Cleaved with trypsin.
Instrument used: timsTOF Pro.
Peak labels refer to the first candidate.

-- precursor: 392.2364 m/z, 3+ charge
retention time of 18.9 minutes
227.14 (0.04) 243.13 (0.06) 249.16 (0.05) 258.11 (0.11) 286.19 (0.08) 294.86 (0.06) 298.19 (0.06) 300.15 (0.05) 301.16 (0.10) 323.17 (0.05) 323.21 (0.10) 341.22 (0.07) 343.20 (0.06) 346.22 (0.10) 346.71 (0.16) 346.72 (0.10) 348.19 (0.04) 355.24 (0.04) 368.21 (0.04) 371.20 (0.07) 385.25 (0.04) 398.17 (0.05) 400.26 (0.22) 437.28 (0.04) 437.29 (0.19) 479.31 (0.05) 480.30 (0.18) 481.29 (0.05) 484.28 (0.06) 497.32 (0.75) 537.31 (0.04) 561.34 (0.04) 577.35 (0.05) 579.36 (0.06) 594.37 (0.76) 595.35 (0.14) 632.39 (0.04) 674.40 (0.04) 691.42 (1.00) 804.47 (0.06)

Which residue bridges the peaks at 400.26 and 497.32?
They sit 97.06 apart, and that matches proline (P) (residue mass 97.05).

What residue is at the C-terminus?
Arginine [R].

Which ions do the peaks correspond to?
y(3) +PKR at 400.26 | y(4) +P at 497.32 | y(4)^2+ at 249.16 | y(5) +P at 594.37 | y(6) +P at 691.42 | y(6)^2+ at 346.22 | b(2) +IE at 243.13 | b(3) +G at 300.15 | b(4) +A at 371.20 | b(5) +I at 484.28 | y(2)-NH3 at 286.19 | y(4)-H2O at 479.31 | y(4)-NH3 at 480.30 | y(5)-NH3 at 577.35 | y(6)-NH3 at 674.40 | a(4) at 343.20 | internal EGA at 258.11 | internal PPK at 323.21

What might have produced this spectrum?
1. IEGAIPPPPKR: secure, 99%

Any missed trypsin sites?
1, C-terminal to K10.